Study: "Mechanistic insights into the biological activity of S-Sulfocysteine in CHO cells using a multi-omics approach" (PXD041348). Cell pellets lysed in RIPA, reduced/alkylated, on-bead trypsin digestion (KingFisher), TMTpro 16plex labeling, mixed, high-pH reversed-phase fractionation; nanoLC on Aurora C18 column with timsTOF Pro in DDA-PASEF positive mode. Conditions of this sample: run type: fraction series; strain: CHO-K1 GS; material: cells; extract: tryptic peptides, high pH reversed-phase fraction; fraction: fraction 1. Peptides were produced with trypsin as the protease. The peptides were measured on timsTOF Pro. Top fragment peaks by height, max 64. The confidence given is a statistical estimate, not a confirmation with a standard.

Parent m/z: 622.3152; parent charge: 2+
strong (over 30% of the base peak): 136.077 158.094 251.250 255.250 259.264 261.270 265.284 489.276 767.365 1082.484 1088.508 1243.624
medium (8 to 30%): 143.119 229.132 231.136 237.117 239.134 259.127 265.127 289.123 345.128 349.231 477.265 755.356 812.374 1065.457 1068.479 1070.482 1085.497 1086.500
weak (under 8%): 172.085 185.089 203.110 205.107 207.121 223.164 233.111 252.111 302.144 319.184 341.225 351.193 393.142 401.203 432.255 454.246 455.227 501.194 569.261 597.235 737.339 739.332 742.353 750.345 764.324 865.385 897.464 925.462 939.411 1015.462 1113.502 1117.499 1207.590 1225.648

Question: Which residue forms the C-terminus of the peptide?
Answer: Arginine, written R.

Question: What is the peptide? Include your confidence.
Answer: [+304.2071]-GDYDGIGSR [near certain, 98%]

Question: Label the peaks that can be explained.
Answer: 136.077 -> Y immonium, 158.094 -> y1-NH3, 302.144 -> y3-NH3, 432.255 -> y4, 477.265 -> b2, 489.276 -> y5, 737.339 -> b4-H2O, 750.345 -> y7-NH3, 755.356 -> b4, 767.365 -> y7, 812.374 -> b5, 865.385 -> y8-NH3, 897.464 -> a6, 925.462 -> b6, 1243.624 -> prec

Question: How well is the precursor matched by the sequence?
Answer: By calculation the m/z is 622.3155, which means an error of -0.5 ppm.

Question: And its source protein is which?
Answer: RNA helicase (Ddx3x, G3GSH5), residues 102 to 110; it is shared, with other genes numbering 1.